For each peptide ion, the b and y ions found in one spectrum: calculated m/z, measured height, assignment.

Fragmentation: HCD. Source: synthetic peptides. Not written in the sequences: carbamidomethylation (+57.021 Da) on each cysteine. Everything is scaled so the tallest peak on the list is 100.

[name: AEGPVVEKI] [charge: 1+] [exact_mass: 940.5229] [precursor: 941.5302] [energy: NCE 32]
 Product m/z  Abundance %   Annotation
     201.087            8           b2
     258.108           33           b3
     260.197           62           y2
     355.161           10           b4
     389.239           49           y3
     454.230           89           b5
     488.308           82           y4
     553.298          100           b6
     682.341           62           b7
     684.429           30           y6
     741.451           82           y7
     810.436           17           b8
     870.493            9           y8
//

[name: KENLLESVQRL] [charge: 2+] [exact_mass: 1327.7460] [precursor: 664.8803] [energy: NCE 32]
 Product m/z  Abundance %   Annotation
     258.145           16           b2
     288.203            6           y2
     372.188            7           b3
     416.262            9           y3
     485.272           12           b4
     515.330           12           y4
     598.356           15           b5
     599.333           15        b10^2
     602.362           51           y5
     727.398            8           b6
     731.405           91           y6
     844.489          100           y7
     957.573           37           y8
    1071.616           88           y9
    1200.658           66          y10
//

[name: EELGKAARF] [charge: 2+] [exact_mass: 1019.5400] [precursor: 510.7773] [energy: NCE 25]
 Product m/z  Abundance %   Annotation
     166.086            2           y1
     259.092           55           b2
     296.682            3         y5^2
     322.187            4           y2
     325.193           12         y6^2
     372.177           11           b3
     381.735          100         y7^2
     393.224           13           y3
     428.238           36         b8^2
     429.198            4           b4
     446.256           28         y8^2
     464.262           54           y4
     557.293            3           b5
     592.357           16           y5
     628.330            3           b6
     649.378           64           y6
     699.367            1           b7
     762.462           32           y7
     891.505            1           y8
//

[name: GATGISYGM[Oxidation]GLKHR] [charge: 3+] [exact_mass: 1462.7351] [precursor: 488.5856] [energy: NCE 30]
 Product m/z  Abundance %   Annotation
     129.066           10           b2
     175.119           12           y1
     230.114            7           b3
     287.135            6           b4
     312.178            9           y2
     379.211            3         y6^2
     400.219            6           b5
     407.721           13         y7^2
     440.273            3           y3
     489.253           51         y8^2
     532.769          100         y9^2
     589.311           23        y10^2
     610.378            5           y5
     617.822           46        y11^2
     645.319            3        b13^2
     668.346           17        y12^2
     814.435            6           y7
    1064.531            3           y9
//

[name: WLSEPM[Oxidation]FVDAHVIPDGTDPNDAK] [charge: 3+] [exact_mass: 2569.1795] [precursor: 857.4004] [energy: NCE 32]
 Product m/z  Abundance %   Annotation
     147.113            9           y1
     218.150           15           y2
     300.171           36           b2
     333.177            7           y3
     387.203           12           b3
     447.220            3           y4
     515.228            8        y10^2
     516.245            5           b4
     544.273          100           y5
     659.299            4           y6
     665.300            4        b11^2
     689.833            2        y13^2
     817.369           24           y8
     832.400            4        y16^2
     905.927            8        b16^2
     905.934            8        y17^2
     932.396            5           y9
    1027.978           25        y19^2
    1029.448           81          y10
    1136.015           10        y21^2
    1142.532           27          y11
    1192.557            5        y22^2
    1241.601           10          y12
    1378.660            6          y13
    1449.697            6          y14
    1564.724            4          y15
//

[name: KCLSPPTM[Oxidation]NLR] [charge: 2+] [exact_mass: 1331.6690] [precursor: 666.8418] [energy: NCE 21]
 Product m/z  Abundance %   Annotation
     175.119            6           y1
     289.133           22           b2
     402.217           22           b3
     422.721           15         y7^2
     466.237            3         y8^2
     489.249           57           b4
     602.794           63        y10^2
     747.382            9           y6
     844.435          100           y7
     931.467           58           y8
    1044.551           35           y9
    1158.565            5          b10
    1204.581           40          y10
//

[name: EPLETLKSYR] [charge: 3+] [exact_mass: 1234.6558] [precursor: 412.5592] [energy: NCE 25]
 Product m/z  Abundance %   Annotation
     175.119            2           y1
     213.111            1         y3^2
     227.103            1           b2
     277.158            8         y4^2
     333.700            8         y5^2
     338.182            3           y2
     340.187            1           b3
     384.224           60         y6^2
     406.232            1         b7^2
     425.214           21           y3
     448.745          100         y7^2
     449.748            9         b8^2
     505.287           96         y8^2
     553.309           15           y4
     553.814            5         y9^2
     666.393            4           y5
     683.361            1           b6
     767.441            5           y6
     896.484            1           y7
//